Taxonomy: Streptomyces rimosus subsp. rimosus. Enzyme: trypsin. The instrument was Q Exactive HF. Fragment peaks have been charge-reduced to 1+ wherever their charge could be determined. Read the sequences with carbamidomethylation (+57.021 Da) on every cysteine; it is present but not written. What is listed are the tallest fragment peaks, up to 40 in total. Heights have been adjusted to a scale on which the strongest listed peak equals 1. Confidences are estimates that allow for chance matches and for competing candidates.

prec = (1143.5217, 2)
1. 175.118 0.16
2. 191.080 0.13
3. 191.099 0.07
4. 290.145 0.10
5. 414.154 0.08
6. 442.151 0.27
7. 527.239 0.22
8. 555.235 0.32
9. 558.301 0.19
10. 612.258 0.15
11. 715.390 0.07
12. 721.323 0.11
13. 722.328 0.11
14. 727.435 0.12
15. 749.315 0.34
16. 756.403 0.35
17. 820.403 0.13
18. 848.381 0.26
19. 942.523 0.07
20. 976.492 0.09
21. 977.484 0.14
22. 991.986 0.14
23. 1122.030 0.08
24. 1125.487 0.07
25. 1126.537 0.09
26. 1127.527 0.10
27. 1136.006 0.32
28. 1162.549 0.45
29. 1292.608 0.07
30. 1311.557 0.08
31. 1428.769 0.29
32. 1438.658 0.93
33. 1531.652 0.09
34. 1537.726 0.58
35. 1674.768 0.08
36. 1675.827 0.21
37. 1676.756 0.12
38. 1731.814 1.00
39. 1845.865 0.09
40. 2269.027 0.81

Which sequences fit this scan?
CGSHLGHVFEGEGYPTPTGQR [secure]

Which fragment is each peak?
y1 = 175.118 | a4 = 414.154 | b4 = 442.151 | a5 = 527.239 | b5 = 555.235 | y5 = 558.301 | b6 = 612.258 | a7 = 721.323 | b7 = 749.315 | y7 = 756.403 | b8 = 848.381 | y9 = 976.492 | y11 = 1162.549 | y13 = 1438.658 | y14 = 1537.726 | y15 = 1674.768 | y16 = 1731.814

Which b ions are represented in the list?
b4, b5, b6, b7 and b8.

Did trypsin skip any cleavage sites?
None.

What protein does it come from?
peptide-methionine (R)-S-oxide reductase (msrB, A0ABY3Z119), residues 100 to 120.

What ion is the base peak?
The ion y16 accounts for m/z 1731.814: the last 16 residues (GHVFEGEGYPTPTGQR), charge 1+.